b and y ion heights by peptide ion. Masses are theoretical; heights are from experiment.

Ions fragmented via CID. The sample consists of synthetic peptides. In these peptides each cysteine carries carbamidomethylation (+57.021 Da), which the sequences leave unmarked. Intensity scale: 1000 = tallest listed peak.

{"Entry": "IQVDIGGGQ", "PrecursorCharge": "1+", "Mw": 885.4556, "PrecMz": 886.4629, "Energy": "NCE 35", "masses": [318.141, 341.218, 431.225, 456.245, 546.252, 569.329, 626.351, 645.320, 683.372, 740.394, 773.379], "heights": [80, 20, 290, 200, 340, 640, 360, 690, 400, 1000, 80], "ion": ["y4", "b3", "y5", "b4", "y6", "b5", "b6", "y7", "b7", "b8", "y8"]}

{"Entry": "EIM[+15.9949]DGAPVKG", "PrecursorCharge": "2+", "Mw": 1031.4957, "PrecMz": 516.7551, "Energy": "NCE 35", "masses": [204.134, 243.134, 303.203, 395.692, 400.255, 471.293, 479.239, 505.196, 528.314, 633.255, 643.341, 730.308, 790.376, 829.376], "heights": [110, 10, 30, 70, 1000, 50, 150, 20, 60, 90, 130, 10, 80, 70], "ion": ["y2", "b2", "y3", "y8++", "y4", "y5", "b9++", "b4", "y6", "b6", "y7", "b7", "y8", "b8"]}

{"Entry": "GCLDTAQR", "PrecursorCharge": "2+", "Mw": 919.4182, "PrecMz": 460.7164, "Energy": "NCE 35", "masses": [175.119, 218.059, 303.178, 331.143, 352.190, 374.215, 432.206, 446.170, 475.262, 547.218, 590.289, 618.255, 703.373, 746.314], "heights": [70, 520, 130, 280, 20, 180, 70, 230, 220, 110, 1000, 90, 950, 80], "ion": ["y1", "b2", "y2", "b3", "y6++", "y3", "y7++", "b4", "y4", "b5", "y5", "b6", "y6", "b7"]}

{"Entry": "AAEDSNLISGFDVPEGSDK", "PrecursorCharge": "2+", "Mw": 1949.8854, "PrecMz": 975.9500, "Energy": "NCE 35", "masses": [406.193, 535.236, 588.226, 632.289, 701.310, 731.357, 814.394, 846.384, 901.426, 904.913, 940.431, 958.448, 993.452, 1050.474, 1105.516, 1137.506, 1220.543, 1250.590, 1319.611, 1363.674, 1477.717, 1545.707, 1564.749, 1689.760], "heights": [50, 20, 20, 1000, 100, 120, 160, 160, 70, 20, 30, 80, 70, 230, 90, 610, 80, 230, 560, 40, 30, 20, 10, 10], "ion": ["y4", "y5", "b6", "y6", "b7", "y7", "b8", "y8", "b9", "y17++", "y18++", "b10", "y9", "y10", "b11", "y11", "b12", "y12", "b13", "y13", "y14", "b15", "y15", "b17"]}

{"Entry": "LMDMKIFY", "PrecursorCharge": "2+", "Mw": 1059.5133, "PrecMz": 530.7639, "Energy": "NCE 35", "masses": [182.081, 245.132, 329.150, 351.188, 360.159, 366.693, 440.227, 442.234, 474.222, 491.199, 570.329, 619.294, 701.369, 732.378, 816.396, 879.447, 947.437], "heights": [187, 583, 121, 22, 66, 22, 165, 22, 44, 22, 44, 33, 77, 121, 1000, 374, 77], "ion": ["y1", "b2", "y2", "y5++", "b3", "b6++", "b7++", "y3", "y7++", "b4", "y4", "b5", "y5", "b6", "y6", "b7", "y7"]}

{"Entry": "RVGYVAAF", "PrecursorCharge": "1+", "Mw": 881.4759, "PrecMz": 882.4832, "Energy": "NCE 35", "masses": [256.177, 313.198, 476.262, 575.330, 646.367, 717.404, 726.382], "heights": [20, 20, 110, 190, 370, 1000, 30], "ion": ["b2", "b3", "b4", "b5", "b6", "b7", "y7"]}

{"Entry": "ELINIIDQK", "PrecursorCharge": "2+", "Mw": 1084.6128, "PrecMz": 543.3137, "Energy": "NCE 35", "masses": [243.134, 275.171, 356.218, 390.198, 422.250, 470.261, 478.792, 503.282, 583.345, 616.366, 696.429, 730.409, 811.456, 843.493, 939.515], "heights": [110, 160, 70, 870, 160, 40, 20, 1000, 130, 200, 180, 750, 160, 260, 30], "ion": ["b2", "y2", "b3", "y3", "y7++", "b4", "y8++", "y4", "b5", "y5", "b6", "y6", "b7", "y7", "b8"]}

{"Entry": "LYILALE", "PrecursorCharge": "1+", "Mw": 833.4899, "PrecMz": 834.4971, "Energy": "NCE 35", "masses": [277.155, 390.239, 445.266, 503.323, 558.350, 574.360, 687.444, 721.413], "heights": [40, 110, 50, 100, 80, 630, 1000, 40], "ion": ["b2", "b3", "y4", "b4", "y5", "b5", "b6", "y6"]}

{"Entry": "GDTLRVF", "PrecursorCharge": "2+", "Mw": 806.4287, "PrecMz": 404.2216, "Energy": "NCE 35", "masses": [166.086, 173.056, 265.155, 267.674, 274.103, 318.197, 321.682, 375.711, 387.187, 421.256, 534.340, 543.289, 635.388, 642.357], "heights": [510, 190, 250, 10, 230, 460, 100, 140, 370, 1000, 410, 250, 610, 790], "ion": ["y1", "b2", "y2", "y4++", "b3", "y5++", "b6++", "y6++", "b4", "y3", "y4", "b5", "y5", "b6"]}

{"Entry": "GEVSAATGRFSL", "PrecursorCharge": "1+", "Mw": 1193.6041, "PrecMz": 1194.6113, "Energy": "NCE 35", "masses": [522.303, 579.325, 616.294, 680.373, 751.410, 822.447, 829.416, 909.479, 976.485, 1008.547, 1063.517], "heights": [10, 30, 20, 40, 60, 70, 180, 70, 50, 1000, 100], "ion": ["y4", "y5", "b7", "y6", "y7", "y8", "b9", "y9", "b10", "y10", "b11"]}

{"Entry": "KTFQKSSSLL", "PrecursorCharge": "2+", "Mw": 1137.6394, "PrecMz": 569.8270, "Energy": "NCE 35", "masses": [230.150, 245.186, 360.706, 377.218, 404.222, 419.250, 447.738, 455.256, 504.280, 505.277, 506.282, 633.372, 634.377, 720.404, 762.436, 807.436, 894.468, 909.504, 1007.552, 1010.552], "heights": [160, 160, 80, 280, 80, 80, 80, 160, 800, 800, 200, 400, 440, 120, 200, 160, 200, 680, 80, 1000], "ion": ["b2", "y2", "b6++", "b3", "b7++", "y4", "b8++", "y8++", "b9++", "b4", "y5", "b5", "y6", "b6", "y7", "b7", "b8", "y8", "b9", "y9"]}

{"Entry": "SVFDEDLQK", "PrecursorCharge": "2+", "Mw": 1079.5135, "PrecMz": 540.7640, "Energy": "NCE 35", "masses": [187.108, 334.176, 388.255, 447.714, 449.203, 503.282, 578.246, 632.325, 693.273, 747.352, 806.357, 894.420, 934.415], "heights": [160, 50, 20, 390, 30, 30, 10, 50, 10, 150, 20, 1000, 50], "ion": ["b2", "b3", "y3", "y7++", "b4", "y4", "b5", "y5", "b6", "y6", "b7", "y7", "b8"]}

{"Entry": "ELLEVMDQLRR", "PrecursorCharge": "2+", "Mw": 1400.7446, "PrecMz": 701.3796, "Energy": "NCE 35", "masses": [243.134, 331.220, 344.198, 356.218, 409.719, 444.304, 459.253, 485.261, 523.774, 572.363, 580.316, 584.329, 636.858, 687.390, 715.370, 818.430, 830.396, 917.499, 958.455, 1046.541, 1071.539, 1227.640], "heights": [150, 20, 20, 40, 20, 20, 270, 100, 60, 1000, 110, 100, 390, 60, 30, 50, 210, 30, 20, 10, 10, 260], "ion": ["b2", "y2", "y5++", "b3", "y6++", "y3", "y7++", "b4", "y8++", "y4", "y9++", "b5", "y10++", "y5", "b6", "y6", "b7", "y7", "b8", "y8", "b9", "b10"]}

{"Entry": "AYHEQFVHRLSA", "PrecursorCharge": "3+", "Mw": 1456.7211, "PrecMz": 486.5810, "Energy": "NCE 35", "masses": [235.108, 292.169, 341.703, 372.167, 388.672, 415.238, 438.206, 446.272, 501.209, 506.735, 543.788, 583.331, 584.786, 612.318, 629.268, 641.328, 682.399, 684.844, 693.849, 776.336, 829.468, 875.405, 957.526], "heights": [62, 250, 94, 219, 94, 62, 31, 219, 62, 62, 563, 906, 375, 1000, 94, 250, 125, 31, 94, 219, 31, 62, 31], "ion": ["b2", "y5++", "y6++", "b3", "b6++", "y7++", "b7++", "y4", "b4", "b8++", "y9++", "y5", "b9++", "y10++", "b5", "b10++", "y6", "b11++", "y11++", "b6", "y7", "b7", "y8"]}